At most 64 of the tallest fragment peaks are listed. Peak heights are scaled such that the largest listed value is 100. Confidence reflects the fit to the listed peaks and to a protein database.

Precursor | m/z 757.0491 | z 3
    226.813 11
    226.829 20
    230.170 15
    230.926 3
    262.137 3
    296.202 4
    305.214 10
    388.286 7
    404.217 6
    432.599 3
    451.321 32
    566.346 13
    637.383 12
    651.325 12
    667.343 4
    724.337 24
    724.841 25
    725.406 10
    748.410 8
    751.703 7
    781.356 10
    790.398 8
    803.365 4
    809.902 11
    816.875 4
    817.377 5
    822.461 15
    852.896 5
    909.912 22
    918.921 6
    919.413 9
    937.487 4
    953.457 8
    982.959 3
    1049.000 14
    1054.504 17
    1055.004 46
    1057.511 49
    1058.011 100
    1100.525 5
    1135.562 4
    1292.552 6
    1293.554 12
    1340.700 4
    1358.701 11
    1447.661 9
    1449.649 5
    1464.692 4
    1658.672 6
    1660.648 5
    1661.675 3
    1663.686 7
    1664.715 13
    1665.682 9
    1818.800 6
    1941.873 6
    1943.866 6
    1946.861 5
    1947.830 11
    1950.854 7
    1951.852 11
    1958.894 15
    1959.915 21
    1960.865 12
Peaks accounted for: {"305.214": "cleaved tag", "404.217": "b5^2+", "451.321": "y1", "566.346": "y2", "637.383": "y3", "651.325": "b4", "724.337": "b10^2+", "724.841": "b10^2+ isotope", "781.356": "b11^2+", "790.398": "b5-NH3", "809.902": "y11^2+", "816.875": "b12^2+", "817.377": "b12^2+ isotope", "822.461": "y5", "909.912": "b14^2+", "937.487": "y6", "953.457": "b6-NH3", "1100.525": "b7-NH3", "1135.562": "y8-NH3", "1447.661": "b10", "1818.800": "b14"}
Putative IDs:
- [+304.2071]-GSSDRYFQSDNAADK[+304.2071]: 0.99
Calculated monoisotopic mass: 2268.1268 Da; Precursor error: -0.6 ppm; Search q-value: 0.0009; Measured neutral mass: 2268.125 Da; Order not shown by the fragments: G1-D4, Y6-S9

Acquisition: Protease used: trypsin. Run on Orbitrap Fusion Lumos.